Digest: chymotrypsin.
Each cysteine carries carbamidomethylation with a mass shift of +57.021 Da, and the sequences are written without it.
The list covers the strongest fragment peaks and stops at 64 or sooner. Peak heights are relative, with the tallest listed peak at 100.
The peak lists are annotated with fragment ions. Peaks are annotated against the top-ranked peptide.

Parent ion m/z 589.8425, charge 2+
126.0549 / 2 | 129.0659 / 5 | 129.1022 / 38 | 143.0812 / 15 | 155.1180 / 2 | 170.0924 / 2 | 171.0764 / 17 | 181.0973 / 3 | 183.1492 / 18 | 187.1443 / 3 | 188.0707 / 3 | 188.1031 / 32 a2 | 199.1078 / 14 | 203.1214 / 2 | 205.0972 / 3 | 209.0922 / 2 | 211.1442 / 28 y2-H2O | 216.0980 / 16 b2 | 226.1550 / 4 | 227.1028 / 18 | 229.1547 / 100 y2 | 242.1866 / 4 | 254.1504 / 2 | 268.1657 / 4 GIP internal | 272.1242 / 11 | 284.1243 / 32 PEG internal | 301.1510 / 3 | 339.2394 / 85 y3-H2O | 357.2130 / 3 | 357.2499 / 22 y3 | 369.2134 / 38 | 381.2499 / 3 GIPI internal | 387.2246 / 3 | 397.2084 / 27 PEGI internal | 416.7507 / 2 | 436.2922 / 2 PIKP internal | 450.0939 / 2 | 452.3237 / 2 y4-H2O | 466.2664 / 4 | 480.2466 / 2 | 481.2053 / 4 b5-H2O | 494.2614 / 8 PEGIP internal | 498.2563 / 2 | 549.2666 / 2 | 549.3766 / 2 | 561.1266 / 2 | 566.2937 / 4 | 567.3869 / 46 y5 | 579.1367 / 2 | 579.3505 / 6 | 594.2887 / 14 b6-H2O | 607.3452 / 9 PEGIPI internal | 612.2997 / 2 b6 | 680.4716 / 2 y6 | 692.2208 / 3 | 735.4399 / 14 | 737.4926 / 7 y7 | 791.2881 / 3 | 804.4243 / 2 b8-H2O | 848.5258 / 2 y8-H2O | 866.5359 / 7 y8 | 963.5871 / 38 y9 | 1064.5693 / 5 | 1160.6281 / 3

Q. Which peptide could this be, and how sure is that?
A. NTPEGIPIKPL
Reliability: 0.99

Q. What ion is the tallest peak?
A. The peak at m/z 229.1547 is assigned to y2, which represents the last 2 residues (PL), charge 1+.

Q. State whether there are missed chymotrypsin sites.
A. No missed sites.